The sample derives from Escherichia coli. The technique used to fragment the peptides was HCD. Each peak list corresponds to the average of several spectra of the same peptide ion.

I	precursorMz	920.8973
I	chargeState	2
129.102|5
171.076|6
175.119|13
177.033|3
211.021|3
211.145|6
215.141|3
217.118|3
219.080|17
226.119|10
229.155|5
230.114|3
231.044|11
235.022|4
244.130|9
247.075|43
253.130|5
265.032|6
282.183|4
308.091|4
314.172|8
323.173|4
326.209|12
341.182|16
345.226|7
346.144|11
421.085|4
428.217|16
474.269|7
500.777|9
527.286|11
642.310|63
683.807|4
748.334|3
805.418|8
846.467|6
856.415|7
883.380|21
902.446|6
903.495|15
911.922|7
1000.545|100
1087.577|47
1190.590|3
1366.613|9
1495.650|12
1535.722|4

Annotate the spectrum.
- 175.119: y1
- 215.141: int. TI
- 219.080: a2
- 247.075: b2
- 314.172: int. IEA
- 345.226: y3
- 346.144: b3
- 474.269: y4
- 500.777: y10^2
- 527.286: int. PGGTTI
- 748.334: y12^2
- 846.467: y8
- 903.495: y9
- 1000.545: y10
- 1087.577: y11
- 1495.650: y12

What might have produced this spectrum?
{"DMVC(gsh)SPGGTTIEAVR": "99%"}